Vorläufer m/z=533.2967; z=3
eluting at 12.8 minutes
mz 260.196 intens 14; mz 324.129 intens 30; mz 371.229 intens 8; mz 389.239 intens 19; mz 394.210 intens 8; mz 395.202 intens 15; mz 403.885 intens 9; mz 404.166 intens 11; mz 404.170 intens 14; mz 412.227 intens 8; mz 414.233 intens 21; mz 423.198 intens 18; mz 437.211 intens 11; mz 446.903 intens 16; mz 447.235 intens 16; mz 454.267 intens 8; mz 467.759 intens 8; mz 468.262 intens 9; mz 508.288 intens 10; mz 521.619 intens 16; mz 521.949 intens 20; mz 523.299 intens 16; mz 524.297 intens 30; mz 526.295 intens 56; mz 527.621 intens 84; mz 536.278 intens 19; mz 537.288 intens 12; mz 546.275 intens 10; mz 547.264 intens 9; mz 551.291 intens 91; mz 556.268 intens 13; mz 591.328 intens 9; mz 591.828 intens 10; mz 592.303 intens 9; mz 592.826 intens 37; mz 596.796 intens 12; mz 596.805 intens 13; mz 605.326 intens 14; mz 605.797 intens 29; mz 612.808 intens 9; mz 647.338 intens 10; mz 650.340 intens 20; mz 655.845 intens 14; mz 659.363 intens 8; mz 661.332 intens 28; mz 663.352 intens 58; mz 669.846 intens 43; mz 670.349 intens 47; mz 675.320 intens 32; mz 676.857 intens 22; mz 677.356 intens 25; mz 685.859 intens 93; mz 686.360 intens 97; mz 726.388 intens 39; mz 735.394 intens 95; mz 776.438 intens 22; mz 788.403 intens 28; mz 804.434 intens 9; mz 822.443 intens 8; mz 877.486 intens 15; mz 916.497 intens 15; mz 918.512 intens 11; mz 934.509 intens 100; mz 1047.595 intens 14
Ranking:
  KVADHIGTIHHEIK	likely
  KVADHLGTIHHEIK	long shot
Neutral mass: 1596.868 Da
Peak identities (best match): y2+ (260.196); y3+ (389.239); y4+ (526.295); y5+ (663.352); y6+ (776.438); y7+ (877.486); y8+ (934.509); y8++ (467.759); y9+ (1047.595); y9++ (524.297); y10++ (592.826); y11++ (650.340); y12++ (685.859); y13++ (735.394); b4+ (414.233); b5+ (551.291); b8+ (822.443); b9++ (468.262); b11++ (605.326); b12++ (669.846); b13++ (726.388); y3-H2O+ (371.229); y4-H2O+ (508.288); y8-H2O+ (916.497); y12-H2O++ (676.857); b8-H2O+ (804.434); b12-NH3++ (661.332); a5+ (523.299); prec-NH3+++ (527.621); int(ADH) (324.129); int(HHE) (404.166); int(VADH) (423.198); int(ADHI) (437.211); b12++ 13C (670.349); y12-H2O++ 13C (677.356); y12++ 13C (686.360)

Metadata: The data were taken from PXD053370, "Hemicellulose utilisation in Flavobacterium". Sample origin: Flavobacterium sp. F52. Recorded for this sample: strain: DSM2064 (UW101); material: whole cells; medium: minimal A medium with glucose. Proteins were cut into peptides with trypsin. Measured on Orbitrap Fusion.